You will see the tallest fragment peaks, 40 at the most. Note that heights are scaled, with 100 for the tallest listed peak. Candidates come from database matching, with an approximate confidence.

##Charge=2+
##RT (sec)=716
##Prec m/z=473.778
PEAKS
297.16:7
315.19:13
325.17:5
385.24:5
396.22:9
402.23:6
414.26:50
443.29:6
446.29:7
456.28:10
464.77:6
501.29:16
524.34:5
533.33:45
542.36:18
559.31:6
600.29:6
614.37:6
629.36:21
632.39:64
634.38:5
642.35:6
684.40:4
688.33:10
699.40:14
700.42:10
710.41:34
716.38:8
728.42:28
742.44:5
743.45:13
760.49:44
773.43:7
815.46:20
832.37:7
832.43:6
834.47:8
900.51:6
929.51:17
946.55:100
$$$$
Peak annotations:
y4 446.29
y5 533.33
y6 632.39
y7 760.49
b6 629.36
b6 2+ 315.19
b7 728.42
b8 815.46
y6-H2O 614.37
y7-NH3 743.45
b4-H2O 396.22
b7-H2O 710.41
a7 700.42
precursor-H2O 2+ 464.77
precursor 946.55
int(SKVS) 402.23
int(KVSK) 443.29
Best hit: GEKVSKVSL
Confidence in the match: near certain
Calculated monoisotopic mass: 945.5495 Da | Bond coverage: 7 of 8 | Protein: Kinesin-like protein KIF13A (KIF13A, Q9H1H9) | Position in protein: 242-250 | Observed mass: 945.541 Da

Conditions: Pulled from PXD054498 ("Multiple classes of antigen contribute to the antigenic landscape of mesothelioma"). Organism: Homo sapiens. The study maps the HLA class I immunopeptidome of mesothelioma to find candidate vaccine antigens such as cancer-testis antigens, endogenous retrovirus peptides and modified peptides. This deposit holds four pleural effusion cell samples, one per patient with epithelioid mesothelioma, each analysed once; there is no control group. Pleural effusion cells lysed; HLA class I complexes immunoprecipitated with W6/32 on Protein A resin, eluted with 10% acetic acid, filtered through a 5 kDa cutoff; Evosep One Whisper 20 SPD, timsTOF Pro 2 DDA with iRT peptides. Conditions of this sample: material: pleural effusion cells; clinical group: epithelioid malignant pleural mesothelioma; extract: HLA class I peptides (W6/32 immunoprecipitation). Protease treatment was omitted before the peptides were measured. What were the spectra measured on? Bruker Daltonics timsTOF series.